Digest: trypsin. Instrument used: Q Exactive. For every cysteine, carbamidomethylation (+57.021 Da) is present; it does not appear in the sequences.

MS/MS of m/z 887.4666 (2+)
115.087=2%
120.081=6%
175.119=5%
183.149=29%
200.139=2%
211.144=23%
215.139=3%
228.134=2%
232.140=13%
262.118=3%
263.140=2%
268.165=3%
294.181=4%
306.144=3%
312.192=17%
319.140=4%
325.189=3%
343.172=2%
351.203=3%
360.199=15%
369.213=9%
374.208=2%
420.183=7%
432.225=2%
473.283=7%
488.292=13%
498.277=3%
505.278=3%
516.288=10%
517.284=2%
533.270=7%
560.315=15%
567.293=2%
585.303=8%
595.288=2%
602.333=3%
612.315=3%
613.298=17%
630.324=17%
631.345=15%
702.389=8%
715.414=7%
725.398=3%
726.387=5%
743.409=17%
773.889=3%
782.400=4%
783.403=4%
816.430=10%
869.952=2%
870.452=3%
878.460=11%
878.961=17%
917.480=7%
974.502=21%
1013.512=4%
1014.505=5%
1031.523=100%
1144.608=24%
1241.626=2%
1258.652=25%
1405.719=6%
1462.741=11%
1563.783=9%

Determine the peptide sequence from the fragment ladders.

From precursor m/z 887.4666 and charge 2+, the neutral mass comes to 1772.919 Da.

y ladder, starting at 19.018 for water plus a proton, read from the C-terminus:
y1 175.119: +156.101 = R
y2 232.140: +57.021 = G
y3 360.199: +128.059 = Q
y4 473.283: +113.084 = L/I
y5 560.315: +87.032 = S
y7 702.389: +142.074 = perhaps A + A
y8 816.430: +114.041 = N
y9 917.480: +101.050 = T
y10 974.502: +57.022 = G
y11 1031.523: +57.021 = G
y12 1144.608: +113.085 = L/I
y13 1258.652: +114.044 = N
y14 1405.719: +147.067 = F
y15 1462.741: +57.022 = G
y16 1563.783: +101.042 = T
Interval from the last y ion to the full peptide (MH+): 210.14 = perhaps L/I + P (order unknown)

b ladder (N-terminus first), start = proton (1.007):
b2 211.144: +210.137 = perhaps L/I + P (order unknown)
b3 312.192: +101.048 = T
b4 369.213: +57.021 = G
b6 630.324: +261.111 = perhaps F + N (order unknown)
b7 743.409: +113.085 = L/I

The steps fix [210.137 Da]TGFNLGGTN[142.074 Da]SLQGR, where a mass stands for residues that they leave open. Any L could be I.

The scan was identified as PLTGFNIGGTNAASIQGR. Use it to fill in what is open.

- PL: calculated 210.137, observed 210.137
- AA: calculated 142.074, observed 142.074
Whole peptide: calculated 1772.917 Da, measured 1772.919.

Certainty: 99%
Labelled peaks: 120.081 -> immonium F, 175.119 -> y1, 183.149 -> a2, 200.139 -> int. NI-CO, 211.144 -> b2, 215.139 -> int. LT, 228.134 -> int. NI, 232.140 -> y2, 262.118 -> int. FN, 294.181 -> b3-H2O, 306.144 -> int. TGF, 312.192 -> b3, 319.140 -> int. GFN, 343.172 -> y3-NH3, 351.203 -> b4-H2O, 360.199 -> y3, 369.213 -> b4, 432.225 -> int. GFNI, 473.283 -> y4, 560.315 -> y5, 602.333 -> a6, 612.315 -> b6-H2O, 613.298 -> b6-NH3, 630.324 -> b6, 702.389 -> y7, 715.414 -> a7, 725.398 -> b7-H2O, 726.387 -> b7-NH3, 743.409 -> b7, 773.889 -> y16-NH3++, 782.400 -> y16++, 783.403 -> b8-NH3, 816.430 -> y8, 878.460 -> precursor-H2O++, 878.961 -> precursor-NH3++, 917.480 -> y9, 974.502 -> y10, 1013.512 -> y11-H2O, 1014.505 -> y11-NH3, 1031.523 -> y11, 1144.608 -> y12, 1241.626 -> y13-NH3, 1258.652 -> y13, 1405.719 -> y14, 1462.741 -> y15, 1563.783 -> y16